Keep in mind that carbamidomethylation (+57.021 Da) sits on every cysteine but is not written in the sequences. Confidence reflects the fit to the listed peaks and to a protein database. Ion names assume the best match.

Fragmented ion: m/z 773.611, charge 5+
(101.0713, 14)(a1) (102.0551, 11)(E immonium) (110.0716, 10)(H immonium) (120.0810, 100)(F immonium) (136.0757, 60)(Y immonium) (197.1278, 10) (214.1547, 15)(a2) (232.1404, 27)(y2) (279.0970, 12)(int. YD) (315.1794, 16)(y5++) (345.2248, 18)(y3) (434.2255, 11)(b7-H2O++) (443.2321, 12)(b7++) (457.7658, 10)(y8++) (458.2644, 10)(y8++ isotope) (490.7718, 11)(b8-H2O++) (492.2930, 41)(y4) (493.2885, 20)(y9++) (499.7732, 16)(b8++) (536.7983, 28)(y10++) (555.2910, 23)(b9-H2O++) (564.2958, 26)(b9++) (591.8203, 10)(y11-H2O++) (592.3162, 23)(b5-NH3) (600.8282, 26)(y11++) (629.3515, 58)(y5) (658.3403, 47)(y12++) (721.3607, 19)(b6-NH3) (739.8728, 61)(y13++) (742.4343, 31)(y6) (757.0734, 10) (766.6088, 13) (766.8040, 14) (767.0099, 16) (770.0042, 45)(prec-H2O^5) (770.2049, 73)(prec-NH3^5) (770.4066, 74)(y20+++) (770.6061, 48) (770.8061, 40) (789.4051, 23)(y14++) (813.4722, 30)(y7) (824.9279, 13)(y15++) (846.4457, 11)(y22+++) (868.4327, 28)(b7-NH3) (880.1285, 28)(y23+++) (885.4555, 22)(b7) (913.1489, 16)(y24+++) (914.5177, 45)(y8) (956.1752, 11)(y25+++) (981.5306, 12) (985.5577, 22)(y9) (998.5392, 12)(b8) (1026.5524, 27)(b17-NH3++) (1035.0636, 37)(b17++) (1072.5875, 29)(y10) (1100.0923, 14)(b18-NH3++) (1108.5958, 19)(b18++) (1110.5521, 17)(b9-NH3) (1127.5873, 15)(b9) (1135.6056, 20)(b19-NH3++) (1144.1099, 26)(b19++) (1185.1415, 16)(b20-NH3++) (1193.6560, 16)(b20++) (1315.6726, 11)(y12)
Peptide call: QLNRPEFLEVTLDRPFLFAVYDQSATALHFLGR (confidence 99%)
Modified residues: none; Molecular formula: C179H271N47O49; Monoisotopic mass: 3863.0159 Da; Backbone bonds with an ion: 21 of 32; From protein: Angiotensinogen (AGT, G7MFR4); Position in protein: 445-477; Measured neutral mass: 3863.019 Da; Stretches of unproven order: Q1-F7, L12-D13, R14-L17, G32-R33

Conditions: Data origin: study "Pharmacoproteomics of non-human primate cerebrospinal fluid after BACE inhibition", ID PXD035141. organism=Macaca mulatta. Conditions of this sample: material: cerebrospinal fluid. The protease here was trypsin. The instrument was Q Exactive, and the fragmentation method was HCD.